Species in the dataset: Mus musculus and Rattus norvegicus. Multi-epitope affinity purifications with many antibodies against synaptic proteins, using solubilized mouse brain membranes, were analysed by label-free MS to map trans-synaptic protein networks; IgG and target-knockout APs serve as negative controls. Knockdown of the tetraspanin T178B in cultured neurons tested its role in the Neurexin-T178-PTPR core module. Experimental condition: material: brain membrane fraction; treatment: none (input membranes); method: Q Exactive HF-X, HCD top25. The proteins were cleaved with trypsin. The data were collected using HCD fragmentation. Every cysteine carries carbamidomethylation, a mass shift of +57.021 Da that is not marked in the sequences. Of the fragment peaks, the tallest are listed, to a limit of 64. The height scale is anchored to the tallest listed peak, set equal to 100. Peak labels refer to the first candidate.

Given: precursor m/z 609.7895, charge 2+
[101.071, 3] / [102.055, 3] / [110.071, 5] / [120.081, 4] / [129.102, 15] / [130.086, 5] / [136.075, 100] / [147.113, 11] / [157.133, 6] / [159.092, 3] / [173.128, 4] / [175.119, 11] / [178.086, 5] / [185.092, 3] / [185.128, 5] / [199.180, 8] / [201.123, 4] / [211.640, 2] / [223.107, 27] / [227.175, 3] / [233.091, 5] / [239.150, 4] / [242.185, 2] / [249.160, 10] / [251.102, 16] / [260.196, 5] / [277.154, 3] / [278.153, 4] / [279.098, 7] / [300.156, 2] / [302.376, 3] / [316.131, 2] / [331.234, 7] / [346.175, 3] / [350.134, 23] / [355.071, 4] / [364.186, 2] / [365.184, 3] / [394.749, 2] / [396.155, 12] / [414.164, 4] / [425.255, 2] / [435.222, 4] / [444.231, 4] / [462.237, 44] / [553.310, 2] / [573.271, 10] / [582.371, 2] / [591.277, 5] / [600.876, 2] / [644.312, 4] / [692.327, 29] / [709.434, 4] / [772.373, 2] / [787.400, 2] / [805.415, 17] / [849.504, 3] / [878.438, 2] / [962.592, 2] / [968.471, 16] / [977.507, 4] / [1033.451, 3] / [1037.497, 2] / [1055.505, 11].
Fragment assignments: {"147.113": "y1", "278.153": "y2", "365.184": "y3", "462.237": "y4", "591.277": "y5", "692.327": "y6", "805.415": "y7", "968.471": "y8", "1055.505": "y9", "251.102": "b2", "414.164": "b3", "129.102": "y1-H2O", "130.086": "y1-NH3", "444.231": "y4-H2O", "573.271": "y5-H2O", "787.400": "y7-H2O", "1037.497": "y9-H2O", "233.091": "b2-H2O", "396.155": "b3-H2O", "223.107": "a2", "185.092": "internal PS", "249.160": "internal YL-CO", "277.154": "internal YL", "316.131": "internal PSM", "346.175": "internal SYL-H2O", "364.186": "internal SYL", "102.055": "E immonium", "136.075": "Y immonium"}
Sequences that fit:
* YSYLTEPSMK (very strong)
Molecular formula: C55H83N11O18S | Calculated mass: 1217.5638 Da | Explained intensity: 70% | Bonds covered: 9 of 9 | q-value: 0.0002 | Neutral mass: 1217.564 Da | Order taken from the database: none